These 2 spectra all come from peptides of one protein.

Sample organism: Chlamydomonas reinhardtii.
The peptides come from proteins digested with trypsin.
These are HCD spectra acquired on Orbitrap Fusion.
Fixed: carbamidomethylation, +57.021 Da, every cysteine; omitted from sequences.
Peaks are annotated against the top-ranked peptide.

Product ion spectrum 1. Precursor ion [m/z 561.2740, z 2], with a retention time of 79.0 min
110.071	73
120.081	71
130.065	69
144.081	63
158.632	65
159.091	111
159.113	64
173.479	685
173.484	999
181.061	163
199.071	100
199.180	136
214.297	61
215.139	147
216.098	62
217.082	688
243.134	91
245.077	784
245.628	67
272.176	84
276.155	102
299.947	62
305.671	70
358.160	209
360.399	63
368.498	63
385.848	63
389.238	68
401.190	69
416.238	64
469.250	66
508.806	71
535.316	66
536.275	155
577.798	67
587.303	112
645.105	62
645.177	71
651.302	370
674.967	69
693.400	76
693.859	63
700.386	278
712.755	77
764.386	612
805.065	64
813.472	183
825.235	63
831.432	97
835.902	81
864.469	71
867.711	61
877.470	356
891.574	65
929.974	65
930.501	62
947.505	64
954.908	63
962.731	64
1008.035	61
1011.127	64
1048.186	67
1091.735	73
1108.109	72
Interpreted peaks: 276.155 = y2 +EK, 389.238 = y3 +L, 536.275 = y4 +M[Oxidation], 651.302 = y5 +D, 764.386 = y6 +L, 877.470 = y7 +L, 245.077 = b2 +DE, 358.160 = b3 +L, 587.303 = y5-CH4SO, 700.386 = y6-CH4SO, 813.472 = y7-CH4SO, 217.082 = a2
Putative peptide: DELLDM[Oxidation]LEK, 99%

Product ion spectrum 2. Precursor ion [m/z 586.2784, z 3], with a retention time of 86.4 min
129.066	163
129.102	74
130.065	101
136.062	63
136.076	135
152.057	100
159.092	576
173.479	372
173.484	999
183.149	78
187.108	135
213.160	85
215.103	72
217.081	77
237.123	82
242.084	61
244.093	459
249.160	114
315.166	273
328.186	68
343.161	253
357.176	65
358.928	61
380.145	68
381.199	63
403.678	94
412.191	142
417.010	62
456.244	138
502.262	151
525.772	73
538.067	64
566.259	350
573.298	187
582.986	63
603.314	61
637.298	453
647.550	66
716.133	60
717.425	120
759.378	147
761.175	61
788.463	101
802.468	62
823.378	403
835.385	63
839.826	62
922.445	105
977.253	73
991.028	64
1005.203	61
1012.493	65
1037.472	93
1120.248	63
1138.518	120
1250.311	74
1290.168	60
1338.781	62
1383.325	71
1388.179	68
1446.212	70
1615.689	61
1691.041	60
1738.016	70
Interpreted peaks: 566.259 = y5, 637.298 = y6 +A, 823.378 = y7 +W, 412.191 = y7++, 922.445 = y8 +V, 1037.472 = y9 +D, 1138.518 = y10 +T, 129.066 = b2 +GA, 244.093 = b3 +D, 343.161 = b4 +V, 456.244 = b5 +I, 835.385 = b8 +YTD, 129.102 = y1-H2O, 315.166 = y3-NH3, 502.262 = y5-CH4SO, 573.298 = y6-CH4SO, 759.378 = y7-CH4SO, 403.678 = y7-NH3++, 187.108 = internal DV-CO, 213.160 = internal VI, 215.103 = internal DV, 217.081 = internal TD, 328.186 = internal DVI, 380.145 = internal YTD, 136.076 = immonium Y, 159.092 = immonium W
Putative peptide: GADVIYTDVWASM[Oxidation]GQK, 99%

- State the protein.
  ornithine carbamoyltransferase (CHLRE_12g489700v5, A8ILJ9).

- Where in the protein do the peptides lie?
  DELLDMLEK (70-78), GADVIYTDVWASMGQK (271-286).

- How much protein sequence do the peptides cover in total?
  The coverage comes to 25 of 364 residues, or 7%.